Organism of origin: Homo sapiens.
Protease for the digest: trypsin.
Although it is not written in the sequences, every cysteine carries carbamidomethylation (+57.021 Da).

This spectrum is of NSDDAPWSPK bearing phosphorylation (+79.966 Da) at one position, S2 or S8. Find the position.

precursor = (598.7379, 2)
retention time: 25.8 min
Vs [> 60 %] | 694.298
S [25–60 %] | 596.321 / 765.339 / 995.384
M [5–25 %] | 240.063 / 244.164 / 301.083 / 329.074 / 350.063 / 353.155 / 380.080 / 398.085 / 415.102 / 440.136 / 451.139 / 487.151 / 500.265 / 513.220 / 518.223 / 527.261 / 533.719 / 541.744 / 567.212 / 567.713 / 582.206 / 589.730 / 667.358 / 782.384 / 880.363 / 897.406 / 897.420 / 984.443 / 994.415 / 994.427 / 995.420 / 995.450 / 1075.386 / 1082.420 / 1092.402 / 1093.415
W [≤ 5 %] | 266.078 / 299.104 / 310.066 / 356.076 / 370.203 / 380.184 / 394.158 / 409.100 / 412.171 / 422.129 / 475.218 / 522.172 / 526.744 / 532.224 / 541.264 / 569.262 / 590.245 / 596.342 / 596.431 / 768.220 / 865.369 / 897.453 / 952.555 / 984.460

Localized to S8: NSDDAPWS(ph)PK. ion(s): y5 at 694.298, y6 at 765.339 and y8 at 995.384 | fits: S8 | does not fit: S2.

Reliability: 0.99
Fragment annotation: y2 (244.164), y5 (694.298), y6 (765.339), y7 (880.363), y8 (995.384), y9 (1082.420), y5-H3PO4 (596.321), y6-H3PO4 (667.358), y7-H3PO4 (782.384), y8-H3PO4 (897.406), y9-H3PO4 (984.443), b3-H2O (299.104), b4-NH3 (415.102), b6-H2O (582.206), precursor-H2O^2 (589.730), internal PWS(ph) (451.139), internal APWS(ph) (522.172)